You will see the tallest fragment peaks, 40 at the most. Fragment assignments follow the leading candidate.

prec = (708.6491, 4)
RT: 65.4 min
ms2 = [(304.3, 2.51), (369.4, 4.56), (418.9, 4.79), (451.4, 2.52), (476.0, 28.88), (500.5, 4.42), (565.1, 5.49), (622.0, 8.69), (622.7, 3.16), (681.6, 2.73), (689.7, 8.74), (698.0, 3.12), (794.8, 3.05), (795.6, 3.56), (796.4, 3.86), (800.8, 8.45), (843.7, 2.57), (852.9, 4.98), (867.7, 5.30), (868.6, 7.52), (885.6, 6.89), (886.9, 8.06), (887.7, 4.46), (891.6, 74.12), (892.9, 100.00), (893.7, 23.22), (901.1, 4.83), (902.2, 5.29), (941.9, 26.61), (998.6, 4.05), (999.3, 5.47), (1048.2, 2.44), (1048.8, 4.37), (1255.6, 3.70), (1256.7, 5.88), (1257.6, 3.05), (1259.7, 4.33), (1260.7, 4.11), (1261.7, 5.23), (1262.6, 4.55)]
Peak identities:
- y2^2, 304.3
- b2^2, 418.9
- y1, 451.4
- y5^2, 476.0
- b3^2, 500.5
- b4^2, 565.1
- b5^2, 622.0
- y10^2, 795.6
- b10^2, 941.9
- y14^2, 1048.2
Leading candidate: [+304.2071]-K[+304.2071]VYENYPTYDLTERK[+304.2071]
How sure: 0.99
Calculated monoisotopic mass: 2830.5687 Da | Error: -0.5 ppm | Backbone bonds with an ion: 8 of 14 | Protein: Protein DEK (DEK, P35659) | Precursor neutral mass: 2830.567 Da

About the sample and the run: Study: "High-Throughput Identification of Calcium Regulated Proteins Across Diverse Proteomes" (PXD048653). The sample analysed here came from Homo sapiens. HEK293T lysate mixed with EGTA, CaCl2, MgCl2 or both, heated 42-62 °C, soluble fraction collected; reduced, alkylated, SP3 cleanup, LysC/trypsin digestion, TMTpro labelling, fractionation; Orbitrap Eclipse LC-MS/MS. The proteins underwent trypsin digestion. Instrument: Orbitrap Eclipse (fragmentation by CID). MS2 resolution: low (0.5 m/z tolerance).